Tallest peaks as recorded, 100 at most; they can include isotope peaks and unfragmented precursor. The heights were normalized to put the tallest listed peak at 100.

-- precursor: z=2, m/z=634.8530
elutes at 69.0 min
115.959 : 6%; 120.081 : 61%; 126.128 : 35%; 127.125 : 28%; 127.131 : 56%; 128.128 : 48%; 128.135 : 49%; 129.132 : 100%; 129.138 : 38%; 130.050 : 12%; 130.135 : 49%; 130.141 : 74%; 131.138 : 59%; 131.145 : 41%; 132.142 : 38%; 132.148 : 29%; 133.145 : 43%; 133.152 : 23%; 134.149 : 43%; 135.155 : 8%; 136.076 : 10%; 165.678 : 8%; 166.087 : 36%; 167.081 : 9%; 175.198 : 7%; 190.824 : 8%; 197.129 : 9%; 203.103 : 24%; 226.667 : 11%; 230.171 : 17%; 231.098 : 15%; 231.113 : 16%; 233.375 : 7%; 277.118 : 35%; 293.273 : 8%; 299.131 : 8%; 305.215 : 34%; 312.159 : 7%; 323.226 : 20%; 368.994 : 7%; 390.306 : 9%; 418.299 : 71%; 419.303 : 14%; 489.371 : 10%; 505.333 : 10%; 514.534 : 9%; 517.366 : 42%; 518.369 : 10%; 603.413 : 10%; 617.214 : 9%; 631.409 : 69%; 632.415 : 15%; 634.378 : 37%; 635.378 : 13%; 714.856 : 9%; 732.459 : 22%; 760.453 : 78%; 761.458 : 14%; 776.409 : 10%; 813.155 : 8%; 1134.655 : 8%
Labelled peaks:
| m/z | ion |
|---|---|
| 166.087 | y1 |
| 418.299 | b1 |
| 517.366 | b2 |
| 631.409 | b3 |
| 760.453 | b4 |
| 277.118 | y2-H2O |
| 390.306 | a1 |
| 489.371 | a2 |
| 603.413 | a3 |
| 732.459 | a4 |
| 203.103 | int(TE-CO) |
| 231.098 | int(TE) |
| 120.081 | F immonium |
| 305.215 | whole tag |
| 126.128 | reporter ion |
| 127.125 | reporter ion |
| 127.131 | reporter ion |
| 128.128 | reporter ion |
| 128.135 | reporter ion |
| 129.132 | reporter ion |
| 129.138 | reporter ion |
| 130.135 | reporter ion |
| 130.141 | reporter ion |
| 131.138 | reporter ion |
| 131.145 | reporter ion |
| 132.142 | reporter ion |
| 132.148 | reporter ion |
| 133.145 | reporter ion |
| 133.152 | reporter ion |
| 134.149 | reporter ion |
| 135.155 | reporter ion |
| 419.303 | b1 isotope |
| 518.369 | b2 isotope |
| 632.415 | b3 isotope |
| 761.458 | b4 isotope |
First choice: [TMTpro]-LVNELTEF, 0.95
Modified residues: a TMTpro tag on the N-terminus | Chemical formula: C52[13C]7H94N10[15N]2O18 | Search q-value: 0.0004 | Protein: Albumin (ALB, P02769) | Measured neutral mass: 1267.691 Da | Specificity: one end was not made by the enzyme | Stretches of unproven order: L5-E7

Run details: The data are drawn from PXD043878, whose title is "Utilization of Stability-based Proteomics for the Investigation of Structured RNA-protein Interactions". The sample was taken from Homo sapiens. LNCaP nuclear lysates treated with RNA ligands; SPROX, TPP or triple helix pulldown; iFASP digestion, TMT 16-plex labelling, offline C18 cleanup; LC-MS/MS on Orbitrap Exploris 480. Experimental condition: strain: LNCaP; material: nuclear lysate. The protein sample was treated with trypsin for digestion. MS/MS on Orbitrap Exploris 480, fragmentation by HCD.